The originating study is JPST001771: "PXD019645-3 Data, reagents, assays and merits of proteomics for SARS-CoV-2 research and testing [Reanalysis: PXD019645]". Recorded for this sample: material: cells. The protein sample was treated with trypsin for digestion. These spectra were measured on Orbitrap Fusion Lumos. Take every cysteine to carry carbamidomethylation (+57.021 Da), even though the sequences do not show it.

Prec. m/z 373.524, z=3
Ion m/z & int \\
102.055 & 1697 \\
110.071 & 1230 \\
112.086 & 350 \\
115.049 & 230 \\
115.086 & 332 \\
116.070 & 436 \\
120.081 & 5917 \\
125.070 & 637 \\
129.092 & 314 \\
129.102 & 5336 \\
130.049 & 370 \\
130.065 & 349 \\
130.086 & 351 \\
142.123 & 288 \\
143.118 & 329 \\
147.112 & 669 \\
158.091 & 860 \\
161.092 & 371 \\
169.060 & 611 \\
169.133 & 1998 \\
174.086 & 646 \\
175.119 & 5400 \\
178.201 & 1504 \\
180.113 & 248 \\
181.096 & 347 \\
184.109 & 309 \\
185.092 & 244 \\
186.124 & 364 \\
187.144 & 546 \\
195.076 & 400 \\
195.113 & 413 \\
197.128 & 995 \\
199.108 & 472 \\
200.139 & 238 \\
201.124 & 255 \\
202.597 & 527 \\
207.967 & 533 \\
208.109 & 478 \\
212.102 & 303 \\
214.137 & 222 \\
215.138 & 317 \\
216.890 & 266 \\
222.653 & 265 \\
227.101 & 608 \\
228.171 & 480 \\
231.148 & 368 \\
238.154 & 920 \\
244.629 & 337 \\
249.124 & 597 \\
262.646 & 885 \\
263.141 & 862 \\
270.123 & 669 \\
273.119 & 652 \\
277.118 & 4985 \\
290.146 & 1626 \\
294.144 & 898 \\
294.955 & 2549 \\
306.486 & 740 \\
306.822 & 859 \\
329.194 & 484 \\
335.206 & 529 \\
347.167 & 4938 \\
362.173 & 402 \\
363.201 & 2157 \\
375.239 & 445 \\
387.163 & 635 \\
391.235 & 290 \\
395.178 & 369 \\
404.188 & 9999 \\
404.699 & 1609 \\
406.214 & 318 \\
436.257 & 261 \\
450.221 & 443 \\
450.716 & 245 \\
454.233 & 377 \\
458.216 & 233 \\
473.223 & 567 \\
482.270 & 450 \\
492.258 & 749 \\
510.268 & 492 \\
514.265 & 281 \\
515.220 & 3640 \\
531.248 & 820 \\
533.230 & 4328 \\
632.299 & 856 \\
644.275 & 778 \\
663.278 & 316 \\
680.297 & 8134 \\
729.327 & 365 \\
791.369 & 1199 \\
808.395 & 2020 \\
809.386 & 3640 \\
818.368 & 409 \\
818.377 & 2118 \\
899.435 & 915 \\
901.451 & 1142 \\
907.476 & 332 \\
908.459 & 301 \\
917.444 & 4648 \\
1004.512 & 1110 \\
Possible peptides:
#1 NPVKFEGGDR (0.99)
Modifications: none
Calculated mass: 1117.5516 Da
Share of listed intensity explained: 56%
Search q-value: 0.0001
Measured neutral mass: 1117.550 Da
Order not fixed by the main ion series: none
Ions assigned: y1 175.12 | y2 290.15 | y3 347.17 | y3 2+ 174.09 | y4 404.19 | y4 2+ 202.60 | y5 533.23 | y6 680.30 | y7 808.40 | y7 2+ 404.70 | y8 2+ 454.23 | y9 1004.51 | b2 212.10 | y1-NH3 158.09 | y2-NH3 273.12 | y4-NH3 387.16 | y5-H2O 515.22 | y7-NH3 791.37 | b2-NH3 195.08 | b3-NH3 294.14 | a2 184.11 | int. GG 115.05 | int. PV-CO 169.13 | int. PV 197.13 | int. VK 228.17 | int. FE-CO 249.12 | int. FE 277.12 | int. VKF 375.24 | imm. E 102.06 | imm. R-NH3 112.09 | imm. F 120.08